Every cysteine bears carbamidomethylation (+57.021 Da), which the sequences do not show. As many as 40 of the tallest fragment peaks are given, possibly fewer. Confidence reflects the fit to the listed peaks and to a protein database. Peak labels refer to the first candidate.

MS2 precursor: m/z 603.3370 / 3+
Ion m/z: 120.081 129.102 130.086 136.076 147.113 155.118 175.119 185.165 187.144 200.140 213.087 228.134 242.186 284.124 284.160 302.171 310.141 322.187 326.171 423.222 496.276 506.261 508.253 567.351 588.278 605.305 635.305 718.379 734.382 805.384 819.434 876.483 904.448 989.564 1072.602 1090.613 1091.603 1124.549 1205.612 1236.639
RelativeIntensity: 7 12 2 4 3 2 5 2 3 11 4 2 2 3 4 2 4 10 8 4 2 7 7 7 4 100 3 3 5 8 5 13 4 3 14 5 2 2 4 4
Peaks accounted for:
120.081	immonium F
175.119	y(1)
213.087	int PD
242.186	b(2)
284.124	int PGE
310.141	int PPD
322.187	y(2)
326.171	int LPD
423.222	int PDLP
508.253	y(4)
567.351	b(5)
588.278	y(5)-NH3
605.305	y(5)
635.305	int PDLPPD
819.434	y(7)
876.483	b(8)
989.564	b(9)
1072.602	b(10)-H2O
1090.613	b(10)
Potential peptides:
1. KLPDLPPDITIPGEFR (confident, 99%)
Modifications: none
Formula: C84H134N20O24
Theoretical neutral mass: 1806.9880 Da
Precursor error: +0.7 ppm
Explained intensity: 70%
Cleavages seen: 9 of 15
Order taken from the database: K1-L2, P3-L5, P6-D8, G13-E14

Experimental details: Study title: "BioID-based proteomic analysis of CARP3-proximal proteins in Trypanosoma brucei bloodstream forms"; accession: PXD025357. The analysed material came from Trypanosoma brucei. The sample: material: cells; time: bloodstream form. Digest: trypsin. Measured on Q Exactive. The software merged each recognised isotope cluster into one peak at charge 1.